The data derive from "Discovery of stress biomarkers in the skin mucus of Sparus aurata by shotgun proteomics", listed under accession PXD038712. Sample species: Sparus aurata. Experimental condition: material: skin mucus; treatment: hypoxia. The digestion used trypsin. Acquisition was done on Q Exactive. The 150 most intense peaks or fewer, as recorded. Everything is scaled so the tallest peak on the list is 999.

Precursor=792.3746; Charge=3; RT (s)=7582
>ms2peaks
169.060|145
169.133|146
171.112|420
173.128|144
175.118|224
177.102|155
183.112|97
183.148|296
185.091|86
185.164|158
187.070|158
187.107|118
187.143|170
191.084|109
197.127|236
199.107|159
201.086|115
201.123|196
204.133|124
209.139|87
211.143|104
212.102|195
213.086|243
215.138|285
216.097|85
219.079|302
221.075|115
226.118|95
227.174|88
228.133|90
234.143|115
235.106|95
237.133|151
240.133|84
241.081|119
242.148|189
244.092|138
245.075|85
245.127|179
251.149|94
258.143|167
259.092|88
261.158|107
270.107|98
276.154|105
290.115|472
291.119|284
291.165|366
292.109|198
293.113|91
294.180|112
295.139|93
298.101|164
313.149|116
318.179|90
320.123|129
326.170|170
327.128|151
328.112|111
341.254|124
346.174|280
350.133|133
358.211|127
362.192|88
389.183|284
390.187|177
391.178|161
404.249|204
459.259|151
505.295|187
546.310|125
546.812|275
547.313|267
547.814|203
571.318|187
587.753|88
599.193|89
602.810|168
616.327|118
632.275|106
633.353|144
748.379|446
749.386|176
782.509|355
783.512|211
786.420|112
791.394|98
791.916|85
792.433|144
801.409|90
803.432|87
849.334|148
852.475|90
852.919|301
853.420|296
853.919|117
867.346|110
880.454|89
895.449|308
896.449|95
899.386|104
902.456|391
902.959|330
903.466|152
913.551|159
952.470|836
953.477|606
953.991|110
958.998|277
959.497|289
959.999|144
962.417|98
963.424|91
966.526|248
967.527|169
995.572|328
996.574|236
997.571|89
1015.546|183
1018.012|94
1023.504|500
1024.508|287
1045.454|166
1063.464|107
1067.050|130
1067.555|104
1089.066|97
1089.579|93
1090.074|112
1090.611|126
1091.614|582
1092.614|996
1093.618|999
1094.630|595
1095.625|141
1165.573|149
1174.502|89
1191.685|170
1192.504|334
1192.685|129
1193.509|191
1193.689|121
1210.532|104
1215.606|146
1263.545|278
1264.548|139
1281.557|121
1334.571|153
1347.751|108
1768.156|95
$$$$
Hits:
#1 EGEEDGLHLTEAAAGFDQTLSGK (confidence 99%)
Modified residues: none | Mass error: +4.0 ppm | Intensity explained: 26% | Source protein: Cytosol aminopeptidase (LAP3, A0A671YJU8) | Location: 43-65 | Measured neutral mass: 2374.102 Da | Order taken from the database: E1-G2, E3-H8, L9-E11, G22-K23
Peak annotations: y9 at 952.470; y9 isotope at 953.477; y10 at 1023.504; y7 at 748.379; y3 at 291.165; b11-H2O at 1192.504; y8 at 895.449; y10 isotope at 1024.508; b12-H2O at 1263.545; y4 at 404.249; b11-H2O isotope at 1193.509; y5 at 505.295; y7 isotope at 749.386; internal LSG at 258.143; b3-H2O at 298.101; b2 at 187.070; b13-H2O at 1334.571; y12 at 1165.573; b8-H2O at 849.334; b2-H2O at 169.060; y6 at 633.353; b12-H2O isotope at 1264.548; internal GFD at 320.123; y2 at 204.133; b12 at 1281.557; y2-NH3 at 187.107; y6-NH3 at 616.327; b8 at 867.346; b10-H2O at 1063.464; b12-H2O++ at 632.275; b9-H2O at 962.417; y8 isotope at 896.449; b9-H2O isotope at 963.424; b6-H2O at 599.193; internal LSG-H2O at 240.133